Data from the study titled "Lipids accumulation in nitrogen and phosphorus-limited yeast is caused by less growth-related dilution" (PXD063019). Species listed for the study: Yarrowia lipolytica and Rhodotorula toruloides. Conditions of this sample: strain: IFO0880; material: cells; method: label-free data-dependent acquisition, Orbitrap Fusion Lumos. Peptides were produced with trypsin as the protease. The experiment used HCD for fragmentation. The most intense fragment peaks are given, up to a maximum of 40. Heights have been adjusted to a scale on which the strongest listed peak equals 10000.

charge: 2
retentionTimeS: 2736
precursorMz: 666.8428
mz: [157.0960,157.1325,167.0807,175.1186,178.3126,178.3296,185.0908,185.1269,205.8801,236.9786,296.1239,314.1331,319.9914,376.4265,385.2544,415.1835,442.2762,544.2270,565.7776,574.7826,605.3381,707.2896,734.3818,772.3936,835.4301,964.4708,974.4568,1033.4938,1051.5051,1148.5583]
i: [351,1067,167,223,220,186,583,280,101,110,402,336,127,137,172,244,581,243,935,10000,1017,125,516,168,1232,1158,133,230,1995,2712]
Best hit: AIPSETEYGPIR [0.99]
Molecular formula: C59H93N15O20
Precursor error: -0.8 ppm
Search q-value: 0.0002
Residues whose order the peaks leave open: A1-I2, P10-I11
Peak annotations:
* 574.7826 = y10^2
* 1148.5583 = y10
* 1051.5051 = y9
* 835.4301 = y7
* 964.4708 = y8
* 157.1325 = a2
* 605.3381 = y5
* 565.7776 = y10-H2O^2
* 185.0908 = internal-PS
* 442.2762 = y4
* 734.3818 = y6
* 296.1239 = internal-PSE-H2O
* 157.0960 = internal-PS-CO
* 314.1331 = internal-PSE
* 185.1269 = b2
* 415.1835 = internal-PSET
* 544.2270 = internal-PSETE
* 1033.4938 = y9-H2O
* 175.1186 = y1
* 385.2544 = y3
* 167.0807 = internal-PS-H2O
* 707.2896 = internal-PSETEY